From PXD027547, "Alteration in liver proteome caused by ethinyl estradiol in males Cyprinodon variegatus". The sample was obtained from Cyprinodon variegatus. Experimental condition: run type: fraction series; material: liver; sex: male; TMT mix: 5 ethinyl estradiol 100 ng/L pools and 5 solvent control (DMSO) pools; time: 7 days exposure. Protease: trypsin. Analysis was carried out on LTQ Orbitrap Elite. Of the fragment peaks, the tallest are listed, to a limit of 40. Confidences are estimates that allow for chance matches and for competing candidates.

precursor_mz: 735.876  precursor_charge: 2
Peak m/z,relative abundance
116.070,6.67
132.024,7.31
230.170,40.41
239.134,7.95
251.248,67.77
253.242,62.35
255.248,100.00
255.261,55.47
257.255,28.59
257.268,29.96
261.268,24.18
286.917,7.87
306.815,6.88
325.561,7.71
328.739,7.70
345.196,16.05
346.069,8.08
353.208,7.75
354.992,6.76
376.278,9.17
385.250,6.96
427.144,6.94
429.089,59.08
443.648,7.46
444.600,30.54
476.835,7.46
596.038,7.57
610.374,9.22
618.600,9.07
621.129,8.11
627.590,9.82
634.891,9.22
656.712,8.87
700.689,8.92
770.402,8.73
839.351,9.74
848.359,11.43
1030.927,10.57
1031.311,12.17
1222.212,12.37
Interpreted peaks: 230.170 -> tag ion, 345.196 -> b1, 376.278 -> y1, 610.374 -> y3, 770.402 -> y4
Candidate: [TMT6plex]-DNNQC[Carbamidomethyl]YAK[TMT6plex]
Confidence: 0.90
Competing matches: none
PTMs: a TMT 6/10/11-plex tag on the N-terminus, carbamidomethylation on C5 and a TMT 6/10/11-plex tag on K8; Formula: C56[13C]8H101N15[15N]2O20S; Monoisotopic mass: 1469.7339 Da; Matched intensity: 11%; From protein: thioredoxin-disulfide reductase (NADPH) (A0A3Q2C8C1); Position in protein: 520-527; Precursor neutral mass: 1469.737 Da; Stretches of unproven order: N2-Q4, Y6-A7